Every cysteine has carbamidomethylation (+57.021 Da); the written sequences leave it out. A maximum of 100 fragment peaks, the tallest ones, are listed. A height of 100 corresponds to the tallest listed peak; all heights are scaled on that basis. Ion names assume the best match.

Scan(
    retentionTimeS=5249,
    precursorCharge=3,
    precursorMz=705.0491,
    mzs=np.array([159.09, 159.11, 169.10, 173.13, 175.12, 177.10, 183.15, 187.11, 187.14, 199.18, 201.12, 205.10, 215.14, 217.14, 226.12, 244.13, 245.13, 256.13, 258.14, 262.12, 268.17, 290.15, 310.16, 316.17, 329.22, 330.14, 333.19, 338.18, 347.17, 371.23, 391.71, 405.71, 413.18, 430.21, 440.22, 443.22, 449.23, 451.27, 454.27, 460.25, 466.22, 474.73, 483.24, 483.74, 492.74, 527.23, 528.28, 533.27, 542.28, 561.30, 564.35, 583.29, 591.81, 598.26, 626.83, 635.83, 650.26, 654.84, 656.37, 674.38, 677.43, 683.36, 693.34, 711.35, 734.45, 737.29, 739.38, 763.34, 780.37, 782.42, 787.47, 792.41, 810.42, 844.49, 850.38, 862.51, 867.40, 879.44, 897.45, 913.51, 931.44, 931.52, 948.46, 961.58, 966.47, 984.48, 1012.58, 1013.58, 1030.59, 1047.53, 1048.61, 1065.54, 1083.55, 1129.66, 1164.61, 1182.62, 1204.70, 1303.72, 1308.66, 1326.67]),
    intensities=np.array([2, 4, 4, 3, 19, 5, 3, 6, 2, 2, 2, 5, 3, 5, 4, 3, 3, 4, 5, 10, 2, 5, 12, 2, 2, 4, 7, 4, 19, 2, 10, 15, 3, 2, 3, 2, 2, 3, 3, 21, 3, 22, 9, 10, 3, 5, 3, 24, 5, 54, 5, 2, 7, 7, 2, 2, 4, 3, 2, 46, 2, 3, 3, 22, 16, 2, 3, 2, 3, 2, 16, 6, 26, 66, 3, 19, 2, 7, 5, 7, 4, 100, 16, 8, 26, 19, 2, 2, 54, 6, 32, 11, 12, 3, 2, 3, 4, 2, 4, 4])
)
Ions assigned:
m/z 175.12: y1 +R
m/z 290.15: y2 +D
m/z 347.17: y3 +G
m/z 460.25: y4 +I
m/z 561.30: y5 +T
m/z 674.38: y6 +L
m/z 787.47: y7 +L
m/z 844.49: y8 +G
m/z 931.52: y9 +S
m/z 1030.59: y10 +V
m/z 1129.66: y11 +V
m/z 1303.72: y13 +SS
m/z 483.24: b3 +AGK(+226.08)
m/z 598.26: b4 +D
m/z 711.35: b5 +L
m/z 810.42: b6 +V
m/z 405.71: b6²⁺
m/z 897.45: b7 +S
m/z 449.23: b7²⁺
m/z 984.48: b8 +S
m/z 492.74: b8²⁺
m/z 1083.55: b9 +V
m/z 542.28: b9²⁺
m/z 1182.62: b10 +V
m/z 591.81: b10²⁺
m/z 1326.67: b12 +SG
m/z 330.14: y3-NH3
m/z 443.22: y4-NH3
m/z 656.37: y6-H2O
m/z 913.51: y9-H2O
m/z 1012.58: y10-H2O
m/z 693.34: b5-H2O
m/z 792.41: b6-H2O
m/z 879.44: b7-H2O
m/z 440.22: b7-H2O²⁺
m/z 966.47: b8-H2O
m/z 483.74: b8-H2O²⁺
m/z 1065.54: b9-H2O
m/z 533.27: b9-H2O²⁺
m/z 1164.61: b10-H2O
m/z 583.29: b10-NH3²⁺
m/z 1308.66: b12-H2O
m/z 654.84: b12-H2O²⁺
m/z 683.36: a5
m/z 782.42: a6
m/z 159.11: VS-CO internal
m/z 169.10: VS-H2O internal
m/z 187.11: VS internal
m/z 187.14: LT-CO internal
m/z 215.14: LT internal
m/z 226.12: VSG-H2O internal
m/z 244.13: VSG internal
m/z 258.14: SGL internal
m/z 371.23: SGLL internal
m/z 527.23: GK(+226.08)D internal
m/z 1013.58: y10-H2O+i
Best match: AGK(+226.08)DLVSSVVSGLLTIGDR 0.65
Precursor neutral mass: 2112.125 Da

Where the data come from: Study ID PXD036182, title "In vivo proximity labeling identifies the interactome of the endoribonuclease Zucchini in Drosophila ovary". Sample from Drosophila melanogaster. Conditions of this sample: material: ovary; genotype: transgenic Zucchini-TurboID; treatment: bait: Zucchini-TurboID; extract: streptavidin-enriched biotinylated peptides. Digestion enzyme: trypsin. Spectra were recorded on Orbitrap Eclipse using HCD fragmentation.